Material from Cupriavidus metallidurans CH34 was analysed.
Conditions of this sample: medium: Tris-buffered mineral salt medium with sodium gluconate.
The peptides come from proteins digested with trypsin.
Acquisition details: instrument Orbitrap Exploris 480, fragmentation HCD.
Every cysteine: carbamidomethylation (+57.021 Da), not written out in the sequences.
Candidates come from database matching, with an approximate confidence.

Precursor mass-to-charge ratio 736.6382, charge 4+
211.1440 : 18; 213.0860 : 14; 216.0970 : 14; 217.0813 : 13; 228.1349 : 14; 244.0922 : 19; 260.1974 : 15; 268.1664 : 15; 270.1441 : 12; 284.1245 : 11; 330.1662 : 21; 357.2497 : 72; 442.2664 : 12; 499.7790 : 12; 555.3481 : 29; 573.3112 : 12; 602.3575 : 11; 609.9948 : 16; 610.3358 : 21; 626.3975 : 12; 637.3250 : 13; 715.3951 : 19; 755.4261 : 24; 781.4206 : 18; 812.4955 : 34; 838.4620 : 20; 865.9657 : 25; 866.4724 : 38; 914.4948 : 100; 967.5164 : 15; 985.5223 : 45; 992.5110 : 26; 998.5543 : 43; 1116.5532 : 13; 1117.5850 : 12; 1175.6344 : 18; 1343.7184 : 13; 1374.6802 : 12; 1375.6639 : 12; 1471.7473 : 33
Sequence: KEIAIAETEMPGLMAIRDEFAAAQPLK
Match probability: 0.90
PTMs: none; Chemical formula: C130H215N33O40S2; Precursor error: -0.3 ppm; Intensity explained: 53%; Bonds covered: 9 of 26; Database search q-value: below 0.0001; Protein's organism: Cupriavidus metallidurans; Observed mass: 2942.524 Da
Explained peaks:
211.1440  int. PL
260.1974  y2
268.1664  int. PGL
357.2497  y3
442.2664  b4
555.3481  b5
609.9948  y17+++
715.3951  y13++
755.4261  b7
838.4620  b8-H2O
865.9657  y16++
866.4724  y16++ isotope
914.4948  y17++
967.5164  b9-H2O
985.5223  b9
1116.5532  b10